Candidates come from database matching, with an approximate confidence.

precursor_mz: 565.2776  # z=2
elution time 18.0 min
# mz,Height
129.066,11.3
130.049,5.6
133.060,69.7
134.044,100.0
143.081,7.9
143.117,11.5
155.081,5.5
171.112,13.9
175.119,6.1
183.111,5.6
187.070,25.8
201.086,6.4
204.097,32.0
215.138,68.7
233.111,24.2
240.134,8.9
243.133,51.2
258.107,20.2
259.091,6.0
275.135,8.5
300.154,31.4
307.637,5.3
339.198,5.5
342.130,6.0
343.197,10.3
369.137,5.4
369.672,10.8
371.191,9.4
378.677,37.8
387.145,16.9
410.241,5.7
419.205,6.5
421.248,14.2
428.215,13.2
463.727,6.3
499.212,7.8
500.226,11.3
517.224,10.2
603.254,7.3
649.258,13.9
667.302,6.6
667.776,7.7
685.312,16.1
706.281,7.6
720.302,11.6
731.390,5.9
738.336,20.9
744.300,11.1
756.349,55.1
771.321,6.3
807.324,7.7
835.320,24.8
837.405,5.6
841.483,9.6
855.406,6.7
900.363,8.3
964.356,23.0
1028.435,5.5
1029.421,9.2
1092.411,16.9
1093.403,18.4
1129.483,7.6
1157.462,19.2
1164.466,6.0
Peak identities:
133.060: y1
204.097: y2
275.135: y3
258.107: b2
517.224: b5
685.312: b7
756.349: b8
187.070: y2-NH3
428.215: y5-NH3
342.130: b3-NH3
499.212: b5-H2O
667.302: b7-H2O
738.336: b8-H2O
837.405: b9-H2O
240.134: internal APA
339.198: internal PAAV
410.241: internal PAAVA
Best candidate: QETSAPAAVAAN
P(correct): 99%
Modifications: none
Formula: C46H76N14O19
Monoisotopic mass: 1128.5411 Da
Protein: Calponin homology domain-containing protein (chdp-1, P91027)
Taxon: Caenorhabditis elegans
Precursor neutral mass: 1128.541 Da
Stretches of unproven order: Q1-E2, T3-A5, P6-A7

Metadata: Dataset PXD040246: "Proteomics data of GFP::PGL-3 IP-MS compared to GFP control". Sample from Caenorhabditis elegans. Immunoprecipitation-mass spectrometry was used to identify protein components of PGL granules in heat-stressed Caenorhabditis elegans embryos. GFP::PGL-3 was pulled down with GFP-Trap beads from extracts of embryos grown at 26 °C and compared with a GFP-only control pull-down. The proteins had been digested by trypsin. Mass spectrometer Orbitrap Exploris 480, fragmentation HCD.